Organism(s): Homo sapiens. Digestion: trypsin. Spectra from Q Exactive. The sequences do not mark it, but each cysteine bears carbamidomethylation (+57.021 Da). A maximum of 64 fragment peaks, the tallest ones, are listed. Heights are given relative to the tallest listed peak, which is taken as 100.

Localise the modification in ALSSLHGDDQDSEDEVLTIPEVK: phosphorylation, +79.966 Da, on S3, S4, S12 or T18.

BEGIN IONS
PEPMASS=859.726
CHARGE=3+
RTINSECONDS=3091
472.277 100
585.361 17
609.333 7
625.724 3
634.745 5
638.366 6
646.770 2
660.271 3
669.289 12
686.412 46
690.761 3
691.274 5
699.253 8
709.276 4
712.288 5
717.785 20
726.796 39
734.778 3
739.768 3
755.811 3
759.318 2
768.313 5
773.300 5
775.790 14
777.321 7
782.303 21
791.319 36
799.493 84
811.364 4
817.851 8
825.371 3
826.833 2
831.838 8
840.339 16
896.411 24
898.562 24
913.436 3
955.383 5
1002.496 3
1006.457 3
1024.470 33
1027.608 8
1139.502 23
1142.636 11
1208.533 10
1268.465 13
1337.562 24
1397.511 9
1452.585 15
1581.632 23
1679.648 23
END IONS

Agreement with y6 at 686.412, y7 at 799.493 and y8 at 898.562 is found for S12 but not for T18. With the modification on S12 there is a fit to b9 at 896.411, b10 at 1024.470 and b11 at 1139.502; with it on S4 there is not. Take b9 at 896.411, b10 at 1024.470 and b11 at 1139.502: this evidence fits S12 and not S3. S12 carries the modification: ALSSLHGDDQDS[+79.9663]EDEVLTIPEVK.

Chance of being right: 0.99
Annotated peaks:
472.277: b5
799.493: y7
686.412: y6
726.796: b14-H3PO4²⁺
791.319: b15-H3PO4²⁺
1024.470: b10
898.562: y8
1337.562: b13-H3PO4
896.411: b9
1139.502: b11
1581.632: b15-H3PO4
585.361: y5
1452.585: b14-H3PO4
775.790: b14²⁺
669.289: b13-H3PO4²⁺
1142.636: y10
1208.533: b12-H3PO4
1027.608: y9
609.333: b6
709.276: b13-H2O²⁺
1006.457: b10-H2O